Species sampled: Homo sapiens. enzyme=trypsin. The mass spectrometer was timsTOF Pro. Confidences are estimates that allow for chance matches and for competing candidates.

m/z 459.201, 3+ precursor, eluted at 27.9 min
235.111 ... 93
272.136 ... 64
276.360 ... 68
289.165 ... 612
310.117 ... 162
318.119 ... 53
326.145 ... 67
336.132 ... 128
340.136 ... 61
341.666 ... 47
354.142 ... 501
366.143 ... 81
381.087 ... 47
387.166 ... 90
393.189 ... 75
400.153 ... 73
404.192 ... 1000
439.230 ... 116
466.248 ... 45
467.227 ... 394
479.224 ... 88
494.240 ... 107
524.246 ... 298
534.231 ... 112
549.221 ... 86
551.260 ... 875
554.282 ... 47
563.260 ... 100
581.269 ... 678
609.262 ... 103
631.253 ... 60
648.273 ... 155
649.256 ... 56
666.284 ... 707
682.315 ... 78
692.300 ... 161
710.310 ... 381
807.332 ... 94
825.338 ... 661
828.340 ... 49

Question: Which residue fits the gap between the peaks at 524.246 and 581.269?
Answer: Observed 57.023, residue mass 57.021, matched to glycine (G).

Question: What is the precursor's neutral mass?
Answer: Result 1374.581 Da; calc: (m/z − 1.00728) × 3.

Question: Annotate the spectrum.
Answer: y2 +NR 289.165; y3 +D 404.192; y4 +F 551.260; y5 +D 666.284; b3 +DTH 354.142; b4 +L 467.227; b5 +G 524.246; b6 +G 581.269; b7 +E 710.310; b8 +D 825.338; y2-17 272.136; y3-17 387.166; y4-17 534.231; y5-18 648.273; y5-17 649.256; b3-18 336.132; b6-18 563.260; b7-18 692.300; b8-18 807.332; a3 326.145; a4 439.230; a7 682.315

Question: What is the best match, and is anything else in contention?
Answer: DTHLGGEDFDNR (0.99)

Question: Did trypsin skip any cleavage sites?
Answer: None were missed.

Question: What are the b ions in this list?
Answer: b3, b4, b5, b6, b7 and b8.

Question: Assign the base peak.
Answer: The ion at m/z 404.192 is y3, corresponding to the last 3 residues (DNR), charge 1+.